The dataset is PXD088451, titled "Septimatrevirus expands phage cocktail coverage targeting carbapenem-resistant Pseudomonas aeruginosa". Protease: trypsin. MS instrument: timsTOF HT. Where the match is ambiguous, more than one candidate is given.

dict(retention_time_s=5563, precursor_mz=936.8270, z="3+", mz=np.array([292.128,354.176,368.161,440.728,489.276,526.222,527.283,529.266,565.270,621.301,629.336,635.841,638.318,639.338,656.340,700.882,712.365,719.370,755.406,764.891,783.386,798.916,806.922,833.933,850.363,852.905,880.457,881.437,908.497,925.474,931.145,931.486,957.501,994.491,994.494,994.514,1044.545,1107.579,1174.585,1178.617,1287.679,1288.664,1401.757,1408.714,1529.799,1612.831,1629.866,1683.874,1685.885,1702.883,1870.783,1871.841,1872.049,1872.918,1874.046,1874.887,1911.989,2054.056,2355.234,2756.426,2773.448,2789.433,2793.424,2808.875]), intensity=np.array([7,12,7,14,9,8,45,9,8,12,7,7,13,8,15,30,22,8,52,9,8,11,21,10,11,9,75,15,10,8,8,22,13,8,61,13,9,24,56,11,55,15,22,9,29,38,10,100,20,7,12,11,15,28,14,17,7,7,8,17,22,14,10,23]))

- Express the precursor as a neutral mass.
  It comes to 2807.459 Da, via (m/z − 1.00728) × 3.

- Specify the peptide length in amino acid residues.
  Its length is 27 residues.

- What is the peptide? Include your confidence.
  QAQGASIVYQQLIETALNPAGQPDPAK, secure

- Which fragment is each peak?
  292.128  YQ internal
354.176  PAGQ internal
368.161  b4-NH3
440.728  y9(2+)
526.222  b6-NH3
527.283  y5
638.318  b7-H2O
656.340  b7
712.365  y7
755.406  b8
880.457  y9
931.145  parent-NH3(3+)
931.486  parent-NH3(3+) isotope
994.494  y10
1107.579  y11
1174.585  b11
1178.617  y12
1287.679  b12
1408.714  y14
1529.799  b14
1612.831  b15-H2O
1683.874  b16-H2O
1911.989  b18-NH3
2054.056  y19

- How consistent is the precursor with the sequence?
  Expected m/z 936.8224; deviation +4.9 ppm.

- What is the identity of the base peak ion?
  m/z 1683.874, ion b16-H2O, the first 16 residues (QAQGASIVYQQLIETA), charge 1+ after loss of water.

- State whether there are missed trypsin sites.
  Zero missed sites.